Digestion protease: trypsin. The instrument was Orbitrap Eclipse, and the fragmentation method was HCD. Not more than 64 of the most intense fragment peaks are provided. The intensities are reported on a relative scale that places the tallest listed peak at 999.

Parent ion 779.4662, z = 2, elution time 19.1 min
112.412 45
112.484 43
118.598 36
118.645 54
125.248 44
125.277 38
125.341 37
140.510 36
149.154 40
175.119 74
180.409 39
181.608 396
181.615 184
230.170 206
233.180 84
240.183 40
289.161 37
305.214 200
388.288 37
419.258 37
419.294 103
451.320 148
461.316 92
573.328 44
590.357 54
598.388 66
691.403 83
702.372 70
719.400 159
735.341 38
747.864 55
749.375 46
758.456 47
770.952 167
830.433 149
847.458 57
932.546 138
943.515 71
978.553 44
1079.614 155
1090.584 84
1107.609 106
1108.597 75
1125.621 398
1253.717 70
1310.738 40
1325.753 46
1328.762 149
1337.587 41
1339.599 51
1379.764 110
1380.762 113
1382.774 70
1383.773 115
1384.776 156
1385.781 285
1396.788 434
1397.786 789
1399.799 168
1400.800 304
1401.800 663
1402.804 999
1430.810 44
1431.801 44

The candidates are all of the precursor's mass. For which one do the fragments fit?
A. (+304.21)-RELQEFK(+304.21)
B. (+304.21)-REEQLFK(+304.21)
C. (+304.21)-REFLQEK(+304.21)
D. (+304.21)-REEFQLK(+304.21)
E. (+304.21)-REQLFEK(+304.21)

Best fit: B
Matches (b and y ions) = 5 for A, 7 for B, 5 for C, 5 for D and 5 for E.

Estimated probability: 0.99
Labelled peaks: whole tag at 305.214 | y1 at 451.320 | b1 at 461.316 | b2-NH3 at 573.328 | b2 at 590.357 | y2 at 598.388 | a3 at 691.403 | b3-NH3 at 702.372 | b3 at 719.400 | p-NH3++ at 770.952 | b4-NH3 at 830.433 | b4 at 847.458 | b5-NH3 at 943.515 | y6-H2O at 1079.614 | b6-NH3 at 1090.584 | b6 at 1107.609